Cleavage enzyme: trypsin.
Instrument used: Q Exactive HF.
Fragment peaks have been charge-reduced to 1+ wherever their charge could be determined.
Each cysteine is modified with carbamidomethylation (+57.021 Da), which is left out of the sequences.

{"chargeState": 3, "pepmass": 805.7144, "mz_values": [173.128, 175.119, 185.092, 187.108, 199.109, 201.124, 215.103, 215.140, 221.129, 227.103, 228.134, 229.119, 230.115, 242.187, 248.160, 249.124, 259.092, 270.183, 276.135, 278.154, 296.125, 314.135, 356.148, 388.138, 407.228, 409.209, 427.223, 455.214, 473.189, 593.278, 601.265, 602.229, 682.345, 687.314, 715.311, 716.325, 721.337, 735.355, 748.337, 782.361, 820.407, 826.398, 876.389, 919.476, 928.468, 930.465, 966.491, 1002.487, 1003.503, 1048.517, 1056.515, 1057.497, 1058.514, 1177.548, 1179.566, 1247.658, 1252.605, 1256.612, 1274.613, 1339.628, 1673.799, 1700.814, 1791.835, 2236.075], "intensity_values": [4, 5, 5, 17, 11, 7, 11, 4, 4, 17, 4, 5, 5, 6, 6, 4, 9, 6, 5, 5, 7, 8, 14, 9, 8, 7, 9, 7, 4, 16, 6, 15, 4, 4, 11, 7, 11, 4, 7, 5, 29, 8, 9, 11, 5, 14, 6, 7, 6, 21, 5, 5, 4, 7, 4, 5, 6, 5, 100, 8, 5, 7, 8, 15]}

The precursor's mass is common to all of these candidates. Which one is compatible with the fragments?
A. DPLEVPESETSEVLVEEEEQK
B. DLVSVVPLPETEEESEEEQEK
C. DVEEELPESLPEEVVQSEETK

Answer: C (DVEEELPESLPEEVVQSEETK). A count of matched b and y ions gives 2 for A, 1 for B and 13 for C.

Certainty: secure
Peaks accounted for:
- int(SL-CO), 173.128
- a2, 187.108
- int(PE-CO), 199.109
- int(SL), 201.124
- b2, 215.103
- int(PE), 227.103
- int(VQ), 228.134
- int(VE), 229.119
- y2, 248.160
- int(EE), 259.092
- int(PES-H2O), 296.125
- int(PES), 314.135
- int(PEE), 356.148
- int(EEE), 388.138
- int(PEEV), 455.214
- b4, 473.189
- y5, 593.278
- b5, 602.229
- int(PEEVVQ), 682.345
- b6, 715.311
- y6, 721.337
- y7, 820.407
- y8, 919.476
- y9, 1048.517
- y10, 1177.548
- y11-H2O, 1256.612
- y11, 1274.613
- y15, 1700.814